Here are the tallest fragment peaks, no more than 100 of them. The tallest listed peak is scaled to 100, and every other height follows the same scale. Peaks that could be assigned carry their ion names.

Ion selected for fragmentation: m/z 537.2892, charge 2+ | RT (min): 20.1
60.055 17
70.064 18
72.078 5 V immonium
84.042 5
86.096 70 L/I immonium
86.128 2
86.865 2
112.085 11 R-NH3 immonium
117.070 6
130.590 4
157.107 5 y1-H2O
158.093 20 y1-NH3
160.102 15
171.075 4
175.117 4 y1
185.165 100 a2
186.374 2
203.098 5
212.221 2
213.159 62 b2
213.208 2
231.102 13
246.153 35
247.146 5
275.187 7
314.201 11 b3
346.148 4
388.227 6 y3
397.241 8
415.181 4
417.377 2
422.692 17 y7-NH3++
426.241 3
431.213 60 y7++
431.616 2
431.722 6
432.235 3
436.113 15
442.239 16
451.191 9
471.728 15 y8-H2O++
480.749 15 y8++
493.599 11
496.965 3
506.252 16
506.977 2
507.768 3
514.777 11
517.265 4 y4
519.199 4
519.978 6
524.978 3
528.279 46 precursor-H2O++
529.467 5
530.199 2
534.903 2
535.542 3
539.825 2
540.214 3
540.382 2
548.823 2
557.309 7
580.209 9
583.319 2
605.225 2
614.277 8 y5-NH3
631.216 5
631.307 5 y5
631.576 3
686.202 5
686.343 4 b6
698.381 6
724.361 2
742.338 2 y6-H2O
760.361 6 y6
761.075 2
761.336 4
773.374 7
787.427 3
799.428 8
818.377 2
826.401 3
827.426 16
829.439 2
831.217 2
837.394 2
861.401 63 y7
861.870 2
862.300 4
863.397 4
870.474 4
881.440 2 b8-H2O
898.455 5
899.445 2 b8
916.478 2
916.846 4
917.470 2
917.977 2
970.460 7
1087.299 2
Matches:
1. LVTENENVR | 0.90
Modified residues: none
Elemental formula: C44H76N14O17
Error: +11.7 ppm
Share of listed intensity explained: 56%
Organism: Haloferax mediterranei
Observed mass: 1072.564 Da
Order taken from the database: N7-V8
Probably mixed in: REELVAEAR [z=2] - y2 (246.153) | b6 (698.381) | y7 (787.427) | b7 (827.426) | b8 (898.455)

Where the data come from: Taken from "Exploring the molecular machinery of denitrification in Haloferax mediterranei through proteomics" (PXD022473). In terms of species, the sample is from Haloferax mediterranei ATCC 33500. Experimental condition: strain: R-4 (ATCC 33500); material: membrane fraction (detergent micelles); genotype: wild type; treatment: anaerobic with 50 mM nitrate (denitrifying); time: 6 days anaerobic incubation; medium: 20% salt water with 0.5% yeast extract; extract: Triton X-100 solubilised membrane proteins; method: reversed-phase peptide LC, positive ESI QTOF, Auto MS/MS. Peptides were produced with trypsin as the protease. The fragments were produced by CID.